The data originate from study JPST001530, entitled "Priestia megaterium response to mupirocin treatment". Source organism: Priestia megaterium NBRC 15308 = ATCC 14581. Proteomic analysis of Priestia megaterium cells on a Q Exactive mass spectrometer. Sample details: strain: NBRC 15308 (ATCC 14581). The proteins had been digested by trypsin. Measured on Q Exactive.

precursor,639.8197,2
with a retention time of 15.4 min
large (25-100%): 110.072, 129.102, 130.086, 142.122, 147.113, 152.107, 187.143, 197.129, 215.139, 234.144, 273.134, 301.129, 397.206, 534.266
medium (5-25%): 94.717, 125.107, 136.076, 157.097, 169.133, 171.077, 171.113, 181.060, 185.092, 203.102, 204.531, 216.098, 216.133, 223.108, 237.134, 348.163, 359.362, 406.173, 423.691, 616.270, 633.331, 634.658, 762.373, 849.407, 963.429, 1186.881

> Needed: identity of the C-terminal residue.
Lysine (K)

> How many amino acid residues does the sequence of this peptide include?
Length: 11 residues.

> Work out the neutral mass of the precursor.
1277.625 Da, the result of (m/z minus 1.00728) times 2.

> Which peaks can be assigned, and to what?
- y(1), 147.113
- y(2), 234.144
- y(3), 397.206
- y(4), 534.266
- y(5), 633.331
- y(6), 762.373
- y(7), 849.407
- b(2), 215.139
- y(1)-H2O, 129.102
- y(1)-NH3, 130.086
- y(2)-H2O, 216.133
- b(2)-H2O, 197.129
- a(2), 187.143
- int TT-H2O, 185.092
- int TT, 203.102
- int TN, 216.098
- int VH, 237.134
- int HY-CO, 273.134
- int HY, 301.129
- imm(H), 110.072
- imm(Y), 136.076

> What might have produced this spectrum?
LTTNSEVHYSK (very high)

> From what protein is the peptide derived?
Ferredoxin--NADP reductase (yumC, A0A0B6A7A6), residues 103 to 113.